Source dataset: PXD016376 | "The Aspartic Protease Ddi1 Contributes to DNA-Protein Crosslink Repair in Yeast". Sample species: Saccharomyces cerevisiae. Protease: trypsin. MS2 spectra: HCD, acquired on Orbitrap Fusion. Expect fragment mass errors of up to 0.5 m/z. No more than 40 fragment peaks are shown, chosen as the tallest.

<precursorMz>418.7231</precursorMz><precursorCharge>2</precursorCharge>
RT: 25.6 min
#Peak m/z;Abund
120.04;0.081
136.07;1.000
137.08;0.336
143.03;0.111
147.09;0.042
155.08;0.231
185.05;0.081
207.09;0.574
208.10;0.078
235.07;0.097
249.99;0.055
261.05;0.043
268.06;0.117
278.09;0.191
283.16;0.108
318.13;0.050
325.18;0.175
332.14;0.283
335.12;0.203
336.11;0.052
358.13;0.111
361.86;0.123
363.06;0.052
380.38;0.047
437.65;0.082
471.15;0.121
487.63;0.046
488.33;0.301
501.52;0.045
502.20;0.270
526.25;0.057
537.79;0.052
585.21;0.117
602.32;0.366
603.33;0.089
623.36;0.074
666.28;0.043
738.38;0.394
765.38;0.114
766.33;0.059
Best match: AYNYGIK(+8)
ID confidence: 99%
Cleavages seen: 6 of 6; Source protein: Ubiquitin-activating enzyme E1 1 (UBA1, P22515); Location: 739-745; Measured neutral mass: 835.432 Da
Fragment ions:
136.07 Y immonium
155.08 y1
207.09 a2
235.07 b2
268.06 y2
325.18 y3
332.14 b3-NH3
471.15 y4-NH3
488.33 y4
585.21 y5-NH3
602.32 y5
603.33 y5 iso1
765.38 y6
766.33 y6 iso1